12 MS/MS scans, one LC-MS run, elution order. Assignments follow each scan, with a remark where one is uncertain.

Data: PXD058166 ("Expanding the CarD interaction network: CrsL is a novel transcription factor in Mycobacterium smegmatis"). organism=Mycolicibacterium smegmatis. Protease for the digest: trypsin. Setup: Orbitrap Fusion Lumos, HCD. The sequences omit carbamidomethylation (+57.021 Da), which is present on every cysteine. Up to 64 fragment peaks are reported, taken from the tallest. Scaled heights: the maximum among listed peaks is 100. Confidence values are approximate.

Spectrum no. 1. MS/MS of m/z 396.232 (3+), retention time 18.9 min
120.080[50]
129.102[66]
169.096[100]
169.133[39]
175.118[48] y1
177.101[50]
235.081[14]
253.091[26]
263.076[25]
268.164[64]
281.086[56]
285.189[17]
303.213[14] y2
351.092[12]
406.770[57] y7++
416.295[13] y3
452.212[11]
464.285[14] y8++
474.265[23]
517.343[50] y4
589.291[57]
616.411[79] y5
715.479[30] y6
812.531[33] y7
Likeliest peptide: TGTDPVVTLKR, near certain, 99%

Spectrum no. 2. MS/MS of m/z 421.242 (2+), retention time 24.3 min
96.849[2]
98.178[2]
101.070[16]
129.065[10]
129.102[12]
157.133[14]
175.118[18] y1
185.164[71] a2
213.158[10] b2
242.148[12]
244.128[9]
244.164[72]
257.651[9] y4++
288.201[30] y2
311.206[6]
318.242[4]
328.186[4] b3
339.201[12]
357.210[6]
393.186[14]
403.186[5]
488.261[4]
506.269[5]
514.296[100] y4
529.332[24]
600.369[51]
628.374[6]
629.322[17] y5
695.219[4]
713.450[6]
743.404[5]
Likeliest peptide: VIDPELR, very likely, 90%

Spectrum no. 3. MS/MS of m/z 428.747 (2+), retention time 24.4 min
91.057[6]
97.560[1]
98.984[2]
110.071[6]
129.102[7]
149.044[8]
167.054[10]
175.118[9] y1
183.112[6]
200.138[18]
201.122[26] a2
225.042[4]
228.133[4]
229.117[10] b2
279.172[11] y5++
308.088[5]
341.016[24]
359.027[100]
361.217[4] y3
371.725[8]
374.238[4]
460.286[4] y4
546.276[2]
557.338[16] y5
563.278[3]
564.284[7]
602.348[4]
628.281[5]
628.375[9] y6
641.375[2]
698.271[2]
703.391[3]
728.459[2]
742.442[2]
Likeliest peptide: DIAPVVSR, near certain, 99%

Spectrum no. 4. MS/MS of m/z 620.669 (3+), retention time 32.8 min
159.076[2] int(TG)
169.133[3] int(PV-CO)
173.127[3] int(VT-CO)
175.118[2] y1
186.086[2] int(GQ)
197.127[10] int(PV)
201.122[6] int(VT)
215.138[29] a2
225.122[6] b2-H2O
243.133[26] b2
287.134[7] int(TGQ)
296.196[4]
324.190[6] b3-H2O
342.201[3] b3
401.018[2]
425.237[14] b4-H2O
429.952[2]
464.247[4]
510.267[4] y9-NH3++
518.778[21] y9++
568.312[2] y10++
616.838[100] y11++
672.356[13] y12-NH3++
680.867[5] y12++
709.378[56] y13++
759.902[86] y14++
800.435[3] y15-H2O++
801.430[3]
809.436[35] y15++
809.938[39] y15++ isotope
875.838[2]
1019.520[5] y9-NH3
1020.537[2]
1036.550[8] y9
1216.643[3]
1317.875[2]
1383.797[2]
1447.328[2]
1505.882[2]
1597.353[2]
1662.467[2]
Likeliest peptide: ELVTGQPVPSTYLGSRR, near certain, 99%

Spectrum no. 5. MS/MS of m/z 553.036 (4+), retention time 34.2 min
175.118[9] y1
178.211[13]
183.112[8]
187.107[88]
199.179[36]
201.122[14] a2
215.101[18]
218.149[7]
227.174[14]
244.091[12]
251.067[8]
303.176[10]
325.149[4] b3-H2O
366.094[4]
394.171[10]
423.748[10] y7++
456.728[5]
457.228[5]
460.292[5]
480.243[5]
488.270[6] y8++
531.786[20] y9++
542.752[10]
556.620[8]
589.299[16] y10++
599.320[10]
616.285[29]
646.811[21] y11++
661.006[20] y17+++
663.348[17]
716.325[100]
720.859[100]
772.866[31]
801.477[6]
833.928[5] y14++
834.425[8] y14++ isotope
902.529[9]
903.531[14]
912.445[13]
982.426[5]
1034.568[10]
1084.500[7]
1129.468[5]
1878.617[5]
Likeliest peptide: EVNSIKVFDDSEGRPVYVR, very likely, 90%

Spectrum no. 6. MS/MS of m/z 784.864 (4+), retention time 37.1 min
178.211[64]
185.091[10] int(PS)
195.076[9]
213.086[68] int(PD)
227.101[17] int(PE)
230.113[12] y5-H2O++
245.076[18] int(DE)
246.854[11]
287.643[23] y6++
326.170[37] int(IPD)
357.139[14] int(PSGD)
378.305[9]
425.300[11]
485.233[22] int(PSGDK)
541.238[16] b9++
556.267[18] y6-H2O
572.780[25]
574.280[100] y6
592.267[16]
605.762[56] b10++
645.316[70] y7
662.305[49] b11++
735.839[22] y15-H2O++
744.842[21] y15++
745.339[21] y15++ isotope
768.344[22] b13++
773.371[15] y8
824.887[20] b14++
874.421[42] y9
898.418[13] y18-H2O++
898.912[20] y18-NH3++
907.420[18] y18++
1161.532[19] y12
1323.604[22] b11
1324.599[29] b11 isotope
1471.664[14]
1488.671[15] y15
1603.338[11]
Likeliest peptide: EHKEIDDVDEIPDIPETGTETQAPSGDKA, very likely, 90%

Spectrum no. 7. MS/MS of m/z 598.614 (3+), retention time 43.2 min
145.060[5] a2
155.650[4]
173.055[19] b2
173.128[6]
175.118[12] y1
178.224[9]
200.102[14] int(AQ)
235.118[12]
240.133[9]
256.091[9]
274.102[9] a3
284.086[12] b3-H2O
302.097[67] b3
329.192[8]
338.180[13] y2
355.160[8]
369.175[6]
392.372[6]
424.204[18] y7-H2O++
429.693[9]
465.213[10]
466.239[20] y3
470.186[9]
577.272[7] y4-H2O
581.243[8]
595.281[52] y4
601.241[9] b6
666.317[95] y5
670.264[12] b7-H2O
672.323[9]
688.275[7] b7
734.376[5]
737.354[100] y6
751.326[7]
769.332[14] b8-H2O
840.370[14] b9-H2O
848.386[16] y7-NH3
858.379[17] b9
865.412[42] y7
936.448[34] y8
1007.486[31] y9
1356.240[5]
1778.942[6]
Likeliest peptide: DGEIDASVAAQAAEQYR, near certain, 99%

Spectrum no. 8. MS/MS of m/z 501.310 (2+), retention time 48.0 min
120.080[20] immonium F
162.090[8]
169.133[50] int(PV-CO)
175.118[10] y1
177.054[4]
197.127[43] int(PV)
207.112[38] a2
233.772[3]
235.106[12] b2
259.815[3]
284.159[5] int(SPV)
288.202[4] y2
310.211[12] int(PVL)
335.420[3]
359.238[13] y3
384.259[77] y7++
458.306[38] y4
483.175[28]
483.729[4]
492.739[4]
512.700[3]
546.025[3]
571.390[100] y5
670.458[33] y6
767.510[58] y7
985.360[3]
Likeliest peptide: FSPVLVALR, near certain, 99%

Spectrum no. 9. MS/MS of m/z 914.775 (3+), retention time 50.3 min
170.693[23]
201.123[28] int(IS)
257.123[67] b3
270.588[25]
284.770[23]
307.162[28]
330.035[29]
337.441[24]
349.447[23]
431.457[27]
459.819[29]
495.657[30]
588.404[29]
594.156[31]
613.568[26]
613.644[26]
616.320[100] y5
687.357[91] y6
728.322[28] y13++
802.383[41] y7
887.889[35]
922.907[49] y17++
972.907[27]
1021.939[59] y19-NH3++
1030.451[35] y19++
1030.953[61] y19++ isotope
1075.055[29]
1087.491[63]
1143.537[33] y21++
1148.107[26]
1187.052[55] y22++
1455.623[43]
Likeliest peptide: GAQISLLNTANGFGGECHLDAPMVNR, very likely, 90%

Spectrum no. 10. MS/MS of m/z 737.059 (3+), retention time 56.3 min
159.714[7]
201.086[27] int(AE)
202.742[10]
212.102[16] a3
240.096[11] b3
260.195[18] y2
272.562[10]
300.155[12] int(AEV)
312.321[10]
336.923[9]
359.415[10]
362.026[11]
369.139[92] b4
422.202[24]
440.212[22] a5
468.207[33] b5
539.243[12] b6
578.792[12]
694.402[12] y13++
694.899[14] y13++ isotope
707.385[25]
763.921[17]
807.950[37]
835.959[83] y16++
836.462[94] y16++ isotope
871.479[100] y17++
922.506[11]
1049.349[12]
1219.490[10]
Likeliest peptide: (-17.03)-QGAEVAGPEFDANGRVIGVVLK, very likely, 90%

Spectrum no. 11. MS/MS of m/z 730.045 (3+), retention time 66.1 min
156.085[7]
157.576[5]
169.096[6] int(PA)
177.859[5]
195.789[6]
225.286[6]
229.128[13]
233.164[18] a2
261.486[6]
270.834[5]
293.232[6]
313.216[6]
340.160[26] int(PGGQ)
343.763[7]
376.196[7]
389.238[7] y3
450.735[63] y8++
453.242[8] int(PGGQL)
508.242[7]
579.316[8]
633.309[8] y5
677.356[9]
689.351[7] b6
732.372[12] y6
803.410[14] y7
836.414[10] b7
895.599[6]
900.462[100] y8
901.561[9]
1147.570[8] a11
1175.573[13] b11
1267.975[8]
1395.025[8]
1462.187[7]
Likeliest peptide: FIGEEIFPGGQLPAVEDIEK, very likely, 90%

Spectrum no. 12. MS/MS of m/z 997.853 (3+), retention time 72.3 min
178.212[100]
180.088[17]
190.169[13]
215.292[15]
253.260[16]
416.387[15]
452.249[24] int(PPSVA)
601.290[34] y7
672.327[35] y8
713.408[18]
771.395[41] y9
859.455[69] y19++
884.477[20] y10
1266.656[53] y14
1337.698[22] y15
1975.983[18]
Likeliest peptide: WSVPLDYLAQTPPSVAPDGLIVAGGGPDAK, toss-up, 60% or another sequence or form, toss-up, 40%